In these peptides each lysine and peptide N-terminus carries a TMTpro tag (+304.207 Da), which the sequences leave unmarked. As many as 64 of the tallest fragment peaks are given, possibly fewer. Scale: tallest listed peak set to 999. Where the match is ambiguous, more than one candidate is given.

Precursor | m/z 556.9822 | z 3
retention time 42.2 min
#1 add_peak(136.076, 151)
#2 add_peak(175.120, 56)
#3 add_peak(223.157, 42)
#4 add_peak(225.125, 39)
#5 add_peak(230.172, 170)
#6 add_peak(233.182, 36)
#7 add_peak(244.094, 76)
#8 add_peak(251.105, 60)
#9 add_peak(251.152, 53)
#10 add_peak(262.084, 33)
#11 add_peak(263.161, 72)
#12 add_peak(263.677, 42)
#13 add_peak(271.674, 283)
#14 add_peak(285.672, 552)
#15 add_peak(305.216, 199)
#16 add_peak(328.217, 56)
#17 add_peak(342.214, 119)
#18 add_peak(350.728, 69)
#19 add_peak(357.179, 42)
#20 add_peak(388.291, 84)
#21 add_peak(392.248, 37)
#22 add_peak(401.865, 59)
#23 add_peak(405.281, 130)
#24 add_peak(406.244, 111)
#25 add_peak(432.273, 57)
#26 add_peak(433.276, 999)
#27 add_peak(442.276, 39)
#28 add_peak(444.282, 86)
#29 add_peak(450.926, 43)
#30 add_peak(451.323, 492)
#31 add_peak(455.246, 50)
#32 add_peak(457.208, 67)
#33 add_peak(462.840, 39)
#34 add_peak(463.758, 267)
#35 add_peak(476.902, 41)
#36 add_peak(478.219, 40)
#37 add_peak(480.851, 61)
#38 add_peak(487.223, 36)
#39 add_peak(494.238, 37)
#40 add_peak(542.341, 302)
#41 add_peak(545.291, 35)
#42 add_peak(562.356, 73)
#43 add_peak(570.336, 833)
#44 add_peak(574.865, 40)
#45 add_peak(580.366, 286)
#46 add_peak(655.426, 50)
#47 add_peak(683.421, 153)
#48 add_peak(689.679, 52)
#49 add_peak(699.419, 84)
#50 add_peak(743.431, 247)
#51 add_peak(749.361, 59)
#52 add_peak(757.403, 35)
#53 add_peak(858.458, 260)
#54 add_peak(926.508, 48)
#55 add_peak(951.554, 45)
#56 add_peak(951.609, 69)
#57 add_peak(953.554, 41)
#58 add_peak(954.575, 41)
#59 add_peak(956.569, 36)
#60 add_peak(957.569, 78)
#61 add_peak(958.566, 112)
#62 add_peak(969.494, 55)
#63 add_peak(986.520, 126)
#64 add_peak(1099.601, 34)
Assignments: 451.323 y1 | 580.366 y2 | 743.431 y3 | 858.458 y4 | 986.520 y5 | 1099.601 y6 | 433.276 b1 | 570.336 b2 | 285.672 b2++ | 683.421 b3 | 342.214 b3++ | 406.244 b4++ | 926.508 b5 | 463.758 b5++ | 545.291 b6++ | 562.356 y2-H2O | 969.494 y5-NH3 | 455.246 b5-NH3++ | 405.281 a1 | 542.341 a2 | 655.426 a3 | 223.157 int HL-CO | 244.094 int QD | 251.152 int HL | 357.179 int LQD | 494.238 int HLQD | 136.076 imm(Y) | 305.216 intact tag
Proposed sequence: QHLQDYEK
Estimated probability: 99%
Next best: -
PTMs: only the fixed ones
Chemical formula: C62[13C]14H119N15[15N]4O22
Theoretical neutral mass: 1667.9128 Da
Backbone bonds with an ion: 7 of 7
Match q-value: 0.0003
Precursor neutral mass: 1667.925 Da

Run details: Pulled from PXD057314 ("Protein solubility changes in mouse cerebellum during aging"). The origin of the sample is Mus musculus. Peptides were produced with trypsin as the protease. Fragment spectra were generated by HCD and measured on Orbitrap Exploris 480.